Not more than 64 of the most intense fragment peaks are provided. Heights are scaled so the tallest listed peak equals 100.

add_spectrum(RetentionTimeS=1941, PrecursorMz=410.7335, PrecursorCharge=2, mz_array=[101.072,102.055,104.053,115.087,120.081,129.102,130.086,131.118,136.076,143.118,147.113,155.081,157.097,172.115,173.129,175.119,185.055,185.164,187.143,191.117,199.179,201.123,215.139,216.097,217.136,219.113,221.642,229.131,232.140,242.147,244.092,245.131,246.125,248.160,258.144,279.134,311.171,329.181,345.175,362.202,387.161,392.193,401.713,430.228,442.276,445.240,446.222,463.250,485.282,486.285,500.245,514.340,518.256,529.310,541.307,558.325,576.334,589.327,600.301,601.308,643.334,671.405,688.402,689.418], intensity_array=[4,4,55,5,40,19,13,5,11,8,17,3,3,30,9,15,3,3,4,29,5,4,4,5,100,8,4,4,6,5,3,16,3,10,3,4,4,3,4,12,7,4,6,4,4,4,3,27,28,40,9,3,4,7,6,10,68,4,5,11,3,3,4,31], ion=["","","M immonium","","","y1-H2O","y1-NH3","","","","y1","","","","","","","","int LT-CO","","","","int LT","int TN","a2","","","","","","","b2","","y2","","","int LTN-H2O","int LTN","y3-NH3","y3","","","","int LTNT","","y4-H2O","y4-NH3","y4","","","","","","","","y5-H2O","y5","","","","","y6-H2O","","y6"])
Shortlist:
* MLLTNTK - firm, 99%
Modified residues: none | Molecular formula: C35H65N9O11S | Error: +0.0 ppm | Matched intensity: 53% | Precursor neutral mass: 819.452 Da | Order not shown by the fragments: none

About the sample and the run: The sample was obtained from Marchantia polymorpha. The sample: run type: fraction series; material: thallus with rhizoids; pooled conditions: Tak-1, Tak-2, Mpfer-1, Mpmri-1; extract: strong cation exchange fractionation; fraction: SCX fraction 6. Proteins were proteolysed with trypsin. MS instrument: Q Exactive Plus | fragmentation: HCD.